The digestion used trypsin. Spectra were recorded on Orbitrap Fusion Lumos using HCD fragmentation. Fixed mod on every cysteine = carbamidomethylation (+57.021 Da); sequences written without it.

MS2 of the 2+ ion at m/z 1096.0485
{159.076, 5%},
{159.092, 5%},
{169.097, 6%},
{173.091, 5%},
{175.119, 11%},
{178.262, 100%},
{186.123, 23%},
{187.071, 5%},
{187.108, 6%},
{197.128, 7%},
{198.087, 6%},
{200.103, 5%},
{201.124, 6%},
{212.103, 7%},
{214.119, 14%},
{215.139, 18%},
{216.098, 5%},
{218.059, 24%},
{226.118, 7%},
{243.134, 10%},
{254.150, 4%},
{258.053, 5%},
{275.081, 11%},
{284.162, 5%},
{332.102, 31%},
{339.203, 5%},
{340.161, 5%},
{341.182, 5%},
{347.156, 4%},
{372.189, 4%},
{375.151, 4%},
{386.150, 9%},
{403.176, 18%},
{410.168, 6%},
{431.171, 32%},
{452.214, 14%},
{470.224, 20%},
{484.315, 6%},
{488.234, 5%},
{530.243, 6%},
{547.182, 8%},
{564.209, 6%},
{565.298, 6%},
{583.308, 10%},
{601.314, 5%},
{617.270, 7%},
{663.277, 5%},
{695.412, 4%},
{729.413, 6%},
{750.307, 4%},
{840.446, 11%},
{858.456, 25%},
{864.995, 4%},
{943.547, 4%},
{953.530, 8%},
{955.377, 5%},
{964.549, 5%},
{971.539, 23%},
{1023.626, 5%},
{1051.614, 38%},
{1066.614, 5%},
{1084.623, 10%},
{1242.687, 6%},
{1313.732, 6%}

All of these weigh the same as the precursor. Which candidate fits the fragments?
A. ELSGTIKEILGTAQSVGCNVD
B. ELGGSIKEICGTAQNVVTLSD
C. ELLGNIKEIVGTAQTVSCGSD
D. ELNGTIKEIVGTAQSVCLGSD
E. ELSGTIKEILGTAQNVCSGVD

Which one? A, ELSGTIKEILGTAQSVGCNVD. Totals of matched b and y ions: 13 for A, 1 for B, 1 for C, 1 for D and 10 for E.

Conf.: high, 99%
Peak assignments: 215.139 = a2; 243.134 = b2; 332.102 = internal GCN; 347.156 = y3; 372.189 = internal QSVG; 431.171 = internal VGCN; 470.224 = b5-H2O; 484.315 = internal IKEI; 488.234 = b5; 547.182 = y5-NH3; 564.209 = y5; 583.308 = b6-H2O; 601.314 = b6; 663.277 = y6; 729.413 = b7; 750.307 = y7; 840.446 = b8-H2O; 858.456 = b8; 943.547 = a9; 953.530 = b9-H2O; 971.539 = b9; 1066.614 = b10-H2O; 1084.623 = b10; 1242.687 = b12; 1313.732 = b13